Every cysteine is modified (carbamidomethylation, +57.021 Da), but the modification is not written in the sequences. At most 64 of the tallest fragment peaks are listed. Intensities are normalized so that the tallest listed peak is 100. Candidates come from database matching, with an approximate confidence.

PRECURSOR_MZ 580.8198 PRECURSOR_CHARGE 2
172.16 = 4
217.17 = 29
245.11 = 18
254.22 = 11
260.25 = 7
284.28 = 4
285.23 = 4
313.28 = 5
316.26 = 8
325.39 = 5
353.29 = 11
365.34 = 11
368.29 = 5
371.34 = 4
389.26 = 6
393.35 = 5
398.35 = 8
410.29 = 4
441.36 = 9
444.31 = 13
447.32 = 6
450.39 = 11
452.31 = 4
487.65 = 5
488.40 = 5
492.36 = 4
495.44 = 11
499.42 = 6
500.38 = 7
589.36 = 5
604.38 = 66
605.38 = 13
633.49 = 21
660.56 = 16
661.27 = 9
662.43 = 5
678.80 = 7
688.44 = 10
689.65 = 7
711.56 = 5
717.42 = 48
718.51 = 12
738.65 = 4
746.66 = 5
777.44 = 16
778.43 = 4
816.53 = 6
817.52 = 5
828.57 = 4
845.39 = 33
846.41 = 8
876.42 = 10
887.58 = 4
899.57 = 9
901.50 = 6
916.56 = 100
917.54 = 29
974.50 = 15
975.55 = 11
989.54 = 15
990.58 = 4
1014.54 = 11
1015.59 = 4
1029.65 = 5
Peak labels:
| m/z | ion |
|---|---|
| 260.25 | y2 |
| 389.26 | y3 |
| 604.38 | y5 |
| 717.42 | y6 |
| 845.39 | y7 |
| 916.56 | y8 |
| 1029.65 | y9 |
| 245.11 | b2 |
| 316.26 | b3 |
| 444.31 | b4 |
| 901.50 | b8 |
| 1014.54 | b9 |
| 500.38 | y4-NH3 |
| 899.57 | y8-NH3 |
| 217.17 | a2 |
| 605.38 | y5 13C |
| 718.51 | y6 13C |
| 846.41 | y7 13C |
| 917.54 | y8 13C |
| 1015.59 | b9 13C |
Possible sequences: {"MIAQISQELK": "confident, 99%"}
Modifications: none
Chemical formula: C50H89N13O16S
Theoretical neutral mass: 1159.6271 Da
Mass error: -1.8 ppm
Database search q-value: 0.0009
From protein: SigmaB regulation protein RsbU (B9G79_15580, A0A1Z3NBN1)
Position in protein: 43-52
Measured neutral mass: 1159.625 Da
Order not fixed by the main ion series: S6-Q7

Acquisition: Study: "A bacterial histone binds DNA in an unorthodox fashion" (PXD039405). The proteins were cleaved with trypsin. The fragments were produced by CID. Fragment tolerance: 0.5 m/z.